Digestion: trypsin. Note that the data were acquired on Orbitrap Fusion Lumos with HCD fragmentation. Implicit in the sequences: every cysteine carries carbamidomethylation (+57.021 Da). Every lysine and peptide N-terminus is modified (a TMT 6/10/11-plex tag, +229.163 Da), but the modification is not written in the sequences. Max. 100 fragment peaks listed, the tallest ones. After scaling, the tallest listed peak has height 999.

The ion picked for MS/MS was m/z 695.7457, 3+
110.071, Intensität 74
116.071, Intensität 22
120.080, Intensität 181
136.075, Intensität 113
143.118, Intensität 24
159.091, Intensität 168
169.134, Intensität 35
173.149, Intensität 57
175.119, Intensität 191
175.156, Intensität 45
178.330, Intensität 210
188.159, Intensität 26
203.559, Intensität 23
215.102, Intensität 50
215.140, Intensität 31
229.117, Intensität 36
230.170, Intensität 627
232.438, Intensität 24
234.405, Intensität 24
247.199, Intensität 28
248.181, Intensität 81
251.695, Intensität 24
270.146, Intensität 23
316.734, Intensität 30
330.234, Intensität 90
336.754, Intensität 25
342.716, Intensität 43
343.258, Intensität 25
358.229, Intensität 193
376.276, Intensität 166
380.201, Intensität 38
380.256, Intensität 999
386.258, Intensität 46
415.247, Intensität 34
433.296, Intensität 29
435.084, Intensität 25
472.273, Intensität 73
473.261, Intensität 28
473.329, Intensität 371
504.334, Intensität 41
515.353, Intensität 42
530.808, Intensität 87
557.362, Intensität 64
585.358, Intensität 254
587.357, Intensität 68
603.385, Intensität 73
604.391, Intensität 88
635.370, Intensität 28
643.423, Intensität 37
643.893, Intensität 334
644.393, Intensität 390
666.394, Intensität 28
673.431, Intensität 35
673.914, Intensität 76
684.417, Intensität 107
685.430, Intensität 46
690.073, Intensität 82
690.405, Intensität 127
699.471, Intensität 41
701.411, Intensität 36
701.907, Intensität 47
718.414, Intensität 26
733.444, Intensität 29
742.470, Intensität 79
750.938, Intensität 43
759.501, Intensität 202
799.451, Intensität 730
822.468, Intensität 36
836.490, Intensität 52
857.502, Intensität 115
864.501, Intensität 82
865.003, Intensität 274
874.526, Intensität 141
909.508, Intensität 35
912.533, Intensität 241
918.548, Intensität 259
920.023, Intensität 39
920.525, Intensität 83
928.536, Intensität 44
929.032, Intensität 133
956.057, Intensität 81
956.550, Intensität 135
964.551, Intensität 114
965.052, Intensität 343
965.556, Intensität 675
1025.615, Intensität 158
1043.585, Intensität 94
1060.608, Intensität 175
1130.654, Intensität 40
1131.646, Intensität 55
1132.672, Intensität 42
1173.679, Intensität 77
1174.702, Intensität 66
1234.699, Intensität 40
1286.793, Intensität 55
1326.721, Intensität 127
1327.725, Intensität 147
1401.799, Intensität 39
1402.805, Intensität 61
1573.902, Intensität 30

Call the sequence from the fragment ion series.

The neutral mass calculated from the precursor m/z 695.7457 and charge 3+ is 2084.215 Da.

y series | from C-terminus | start H2O + H+ (19.018):
y1 175.119: +156.101 = R
y(n) 759.501: +584.382 = an unread stretch
y(n) 874.526: +115.025 = D
y(n) 1060.608: +186.082 = W
y(n) 1173.679: +113.071 = L/I
y(n) 1401.799: +228.120 = a gap consistent with D + L/I, or E + V
The gap from the last y ion to the whole peptide (MH+) is 683.42, which corresponds to an unread stretch

The b ions, taken from the N-terminus, build up from a proton (1.007):
b1 358.229: +357.222 = Q with the terminal +229.16
b2 415.247: +57.018 = G
b3 472.273: +57.026 = G
b4 585.358: +113.085 = L/I
b5 684.417: +99.059 = V
b6 799.451: +115.034 = D
b7 912.533: +113.082 = L/I
b8 1025.615: +113.082 = L/I
b10 1326.721: +301.106 = a gap consistent with D + W

The steps fix QGGLVDLLWD[584.382 Da]R, where a mass stands for residues that they leave open. Read L as L or I.

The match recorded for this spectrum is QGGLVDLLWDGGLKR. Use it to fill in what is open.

Gap 584.382 -> GGLK(tmt) (584.385)
The whole peptide comes to 2084.215 Da, against 2084.215 measured.

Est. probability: 0.99
Peak annotations: y1 (175.119), y5 (759.501), y5++ (380.256), y6 (874.526), y7 (1060.608), y7++ (530.808), y8 (1173.679), y8++ (587.357), y9++ (643.893), y10 (1401.799), y10++ (701.411), y11++ (750.938), y14++ (864.501), b1 (358.229), b2 (415.247), b3 (472.273), b4 (585.358), b5 (684.417), b6 (799.451), b7 (912.533), b8 (1025.615), b10 (1326.721), b14++ (956.057), y2-NH3 (515.353), y5-NH3 (742.470), y6-NH3 (857.502), y7-NH3 (1043.585), y9-NH3++ (635.370), a1 (330.234), a4 (557.362), parent-NH3+++ (690.073), internal VD (215.102), internal DL (229.117), W immonium (159.091), tag ion (230.170), y9++ isotope (644.393), parent-NH3+++ isotope (690.405), y10++ isotope (701.907), b10 isotope (1327.725), y10 isotope (1402.805)